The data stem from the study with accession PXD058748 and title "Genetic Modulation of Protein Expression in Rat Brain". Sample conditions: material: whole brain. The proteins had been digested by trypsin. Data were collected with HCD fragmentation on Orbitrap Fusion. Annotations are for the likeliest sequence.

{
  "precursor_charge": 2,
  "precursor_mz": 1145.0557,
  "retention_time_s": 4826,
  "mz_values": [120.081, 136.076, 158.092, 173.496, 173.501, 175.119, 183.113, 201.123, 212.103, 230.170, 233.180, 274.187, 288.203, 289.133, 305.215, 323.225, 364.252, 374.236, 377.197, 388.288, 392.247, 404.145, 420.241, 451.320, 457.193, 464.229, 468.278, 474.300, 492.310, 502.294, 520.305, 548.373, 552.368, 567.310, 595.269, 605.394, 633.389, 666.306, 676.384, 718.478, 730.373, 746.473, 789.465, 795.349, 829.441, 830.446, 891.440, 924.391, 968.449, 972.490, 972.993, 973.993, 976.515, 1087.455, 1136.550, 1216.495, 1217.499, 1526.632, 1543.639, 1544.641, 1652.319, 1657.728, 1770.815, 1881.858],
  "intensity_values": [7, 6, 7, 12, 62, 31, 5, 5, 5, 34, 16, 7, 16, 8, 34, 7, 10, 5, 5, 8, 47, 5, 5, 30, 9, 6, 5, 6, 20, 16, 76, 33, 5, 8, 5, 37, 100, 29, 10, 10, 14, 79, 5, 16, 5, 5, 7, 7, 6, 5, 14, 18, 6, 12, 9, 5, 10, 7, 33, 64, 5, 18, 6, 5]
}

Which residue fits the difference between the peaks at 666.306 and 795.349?
That is a gap of 129.043, so it matches glutamate (E) (residue mass 129.043).

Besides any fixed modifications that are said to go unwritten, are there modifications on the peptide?
Yes, modified as follows: a TMTpro tag on the N-terminus.

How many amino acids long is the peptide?
Residues: 17.

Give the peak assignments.
136.076 [Y immonium], 158.092 [y1-NH3], 175.119 [y1], 289.133 [y2-NH3], 305.215 [whole tag], 364.252 [a1], 377.197 [y3], 392.247 [b1], 457.193 [internal-PTEE], 464.229 [y4], 492.310 [a2], 502.294 [b2-H2O], 520.305 [b2], 595.269 [y5], 605.394 [a3], 633.389 [b3], 666.306 [y6], 718.478 [a4], 746.473 [b4], 795.349 [y7], 924.391 [y8], 1087.455 [y9], 1136.550 [precursor-NH3++], 1216.495 [y10], 1543.639 [y13]

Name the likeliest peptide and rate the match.
[TMTpro]-SQILPTEEYEEAMSAMR - 99%